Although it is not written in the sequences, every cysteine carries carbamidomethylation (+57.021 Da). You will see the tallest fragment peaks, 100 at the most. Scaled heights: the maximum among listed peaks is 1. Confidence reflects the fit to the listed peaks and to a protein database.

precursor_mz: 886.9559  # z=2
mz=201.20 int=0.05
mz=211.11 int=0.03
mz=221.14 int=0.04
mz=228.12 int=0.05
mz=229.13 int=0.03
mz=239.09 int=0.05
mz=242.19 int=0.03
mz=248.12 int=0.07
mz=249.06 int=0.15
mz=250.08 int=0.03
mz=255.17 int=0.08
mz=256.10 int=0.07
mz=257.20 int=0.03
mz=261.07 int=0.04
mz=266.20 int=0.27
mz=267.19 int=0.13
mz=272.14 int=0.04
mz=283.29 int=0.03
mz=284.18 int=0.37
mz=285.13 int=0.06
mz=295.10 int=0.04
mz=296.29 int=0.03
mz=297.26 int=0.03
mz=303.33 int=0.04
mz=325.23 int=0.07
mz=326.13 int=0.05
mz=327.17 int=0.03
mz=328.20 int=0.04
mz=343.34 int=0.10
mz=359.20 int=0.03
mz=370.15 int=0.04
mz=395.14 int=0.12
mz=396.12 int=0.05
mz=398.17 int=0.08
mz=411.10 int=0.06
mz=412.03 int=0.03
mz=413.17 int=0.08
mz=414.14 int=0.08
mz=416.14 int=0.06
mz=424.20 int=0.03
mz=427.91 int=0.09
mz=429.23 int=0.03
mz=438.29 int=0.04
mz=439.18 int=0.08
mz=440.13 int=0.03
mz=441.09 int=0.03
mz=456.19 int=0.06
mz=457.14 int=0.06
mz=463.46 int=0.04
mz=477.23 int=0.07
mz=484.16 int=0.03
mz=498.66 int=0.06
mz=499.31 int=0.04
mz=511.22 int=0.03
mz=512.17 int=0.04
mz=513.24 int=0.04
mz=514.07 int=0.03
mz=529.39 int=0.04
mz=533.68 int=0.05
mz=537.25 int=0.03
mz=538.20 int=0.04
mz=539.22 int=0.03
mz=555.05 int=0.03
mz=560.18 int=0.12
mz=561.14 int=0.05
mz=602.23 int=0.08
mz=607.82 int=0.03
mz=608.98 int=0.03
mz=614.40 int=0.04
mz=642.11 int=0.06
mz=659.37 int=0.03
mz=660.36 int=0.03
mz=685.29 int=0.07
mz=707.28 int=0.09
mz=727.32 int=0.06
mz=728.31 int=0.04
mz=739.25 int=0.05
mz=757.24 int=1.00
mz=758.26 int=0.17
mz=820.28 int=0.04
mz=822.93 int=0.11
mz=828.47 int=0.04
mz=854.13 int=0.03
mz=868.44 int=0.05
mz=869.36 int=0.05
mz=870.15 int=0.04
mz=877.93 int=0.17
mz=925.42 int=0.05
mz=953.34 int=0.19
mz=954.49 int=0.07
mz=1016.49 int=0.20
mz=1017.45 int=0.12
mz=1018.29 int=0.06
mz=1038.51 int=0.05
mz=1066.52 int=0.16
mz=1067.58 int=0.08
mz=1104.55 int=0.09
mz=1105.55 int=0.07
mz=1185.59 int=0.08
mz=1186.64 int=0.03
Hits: {"AAVRDEDPVLFFEHK": "99%"}
Bond coverage: 10 of 14
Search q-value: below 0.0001
Source protein: 2-oxoisovalerate dehydrogenase subunit beta (bfmBAB, P37941)
Precursor neutral mass: 1771.897 Da
Order not fixed by the main ion series: A1-V3, E6-D7, H14-K15
What each peak is: 284.18 [y2 +HK] | 413.17 [y3 +E] | 560.18 [y4 +F] | 707.28 [y5 +F] | 820.28 [y6 +L] | 1016.49 [y8 +PV] | 242.19 [b3 +AAV] | 398.17 [b4 +R] | 513.24 [b5 +D] | 757.24 [b7 +ED] | 427.91 [b8^2 +P] | 953.34 [b9 +V] | 1066.52 [b10 +L] | 395.14 [y3-H2O] | 739.25 [b7-H2O] | 370.15 [a4] | 925.42 [a9] | 1038.51 [a10] | 1185.59 [a11] | 877.93 [precursor-H2O^2] | 561.14 [y4 M+1] | 758.26 [b7 M+1] | 954.49 [b9 M+1] | 1017.45 [y8 M+1] | 1067.58 [b10 M+1]

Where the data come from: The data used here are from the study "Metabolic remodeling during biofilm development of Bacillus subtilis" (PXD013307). Source organism: Bacillus subtilis subsp. subtilis NCIB 3610 = ATCC 6051 = DSM 10. Conditions of this sample: strain: NCIB 3610; material: pellicle biofilm cells; time: 32 h. The sample was digested using trypsin. Precursors were fragmented using HCD. Fragment m/z values are accurate only to about 0.5.